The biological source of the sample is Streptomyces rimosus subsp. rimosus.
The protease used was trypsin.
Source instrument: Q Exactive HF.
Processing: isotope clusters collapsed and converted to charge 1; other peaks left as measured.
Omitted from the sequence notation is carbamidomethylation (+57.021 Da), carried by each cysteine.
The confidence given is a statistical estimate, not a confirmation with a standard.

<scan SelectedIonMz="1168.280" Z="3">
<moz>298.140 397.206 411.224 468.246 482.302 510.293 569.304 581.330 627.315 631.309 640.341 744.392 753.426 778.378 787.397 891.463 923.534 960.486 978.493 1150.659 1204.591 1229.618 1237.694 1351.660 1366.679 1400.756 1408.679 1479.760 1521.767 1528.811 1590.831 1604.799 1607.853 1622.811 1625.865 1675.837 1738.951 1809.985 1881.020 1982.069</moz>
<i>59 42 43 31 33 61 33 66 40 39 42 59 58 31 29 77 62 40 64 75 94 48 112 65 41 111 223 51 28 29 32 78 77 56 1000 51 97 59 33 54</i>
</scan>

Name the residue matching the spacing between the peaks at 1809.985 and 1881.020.
The interval measures 71.035 and matches alanine (A), residue mass 71.037.

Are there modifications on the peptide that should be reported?
No modification to report.

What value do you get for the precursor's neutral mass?
Using (m/z − 1.00728) × 3, the mass is 3501.818 Da.

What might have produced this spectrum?
LPEAVAYFSPEFGITAALPQYSGGLGILAGDHLK
Confidence: 98%

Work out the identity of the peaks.
569.304 [y5]; 640.341 [y6]; 753.426 [y7]; 923.534 [y9]; 1150.659 [y12]; 1237.694 [y13]; 1400.756 [y14]; 1528.811 [y15]; 1625.865 [y16]; 1738.951 [y17]; 1809.985 [y18]; 1881.020 [y19]; 1982.069 [y20]; 411.224 [b4]; 510.293 [b5]; 581.330 [b6]; 744.392 [b7]; 891.463 [b8]; 978.493 [b9]; 1204.591 [b11]; 1351.660 [b12]; 1408.679 [b13]; 1521.767 [b14]; 1622.811 [b15]; 1607.853 [y16-H2O]; 960.486 [b9-H2O]; 1604.799 [b15-H2O]; 1675.837 [b16-H2O]; 298.140 [int(PEA)]; 397.206 [int(PEAV)]; 468.246 [int(PEAVA)]; 631.309 [int(PEAVAY)]